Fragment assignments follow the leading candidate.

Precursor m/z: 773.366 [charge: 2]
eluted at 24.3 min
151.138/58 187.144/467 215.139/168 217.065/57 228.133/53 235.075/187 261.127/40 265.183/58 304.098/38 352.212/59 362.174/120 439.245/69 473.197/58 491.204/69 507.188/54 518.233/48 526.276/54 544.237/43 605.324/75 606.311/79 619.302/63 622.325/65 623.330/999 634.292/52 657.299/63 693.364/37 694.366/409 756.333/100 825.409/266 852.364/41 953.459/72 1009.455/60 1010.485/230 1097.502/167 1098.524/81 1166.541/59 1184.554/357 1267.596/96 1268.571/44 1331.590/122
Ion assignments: 151.14 -> y1+, 187.14 -> a2+, 215.14 -> b2+, 217.07 -> internal M(ox)S-H2O, 235.08 -> internal M(ox)S, 261.13 -> internal LM(ox), 265.18 -> y2+, 352.21 -> y3+, 362.17 -> b3+, 439.25 -> y4+, 473.20 -> internal PSSSN, 518.23 -> b5-H2O+, 526.28 -> y5+, 605.32 -> y6-H2O+, 606.31 -> y6-NH3+, 623.33 -> y6+, 657.30 -> y13-H2O++, 694.37 -> y7+, 825.41 -> y8+, 852.36 -> b8+, 953.46 -> y9+, 1010.49 -> y10+, 1097.50 -> y11+, 1166.54 -> y12-H2O+, 1184.55 -> y12+, 1267.60 -> y13-CH4SO+, 1331.59 -> y13+
Peptide: TLM(ox)SSGQMAPSSSNK(+4) (99%)
Molecular formula: C60H100[2H]4N18O25S2
Intensity explained: 86%
Bonds covered: 13 of 14
Species: Homo sapiens
Precursor neutral mass: 1544.717 Da
Order not shown by the fragments: T1-L2

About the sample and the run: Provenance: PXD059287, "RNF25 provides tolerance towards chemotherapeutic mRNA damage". Source organism: Homo sapiens. The sample: strain: HAP1; material: cells; dose: 5 µM; time: 4 hours; extract: diGly (ubiquitin remnant) peptide enrichment. Peptides were generated by digestion with trypsin. Acquisition details: instrument Q Exactive Plus, fragmentation HCD.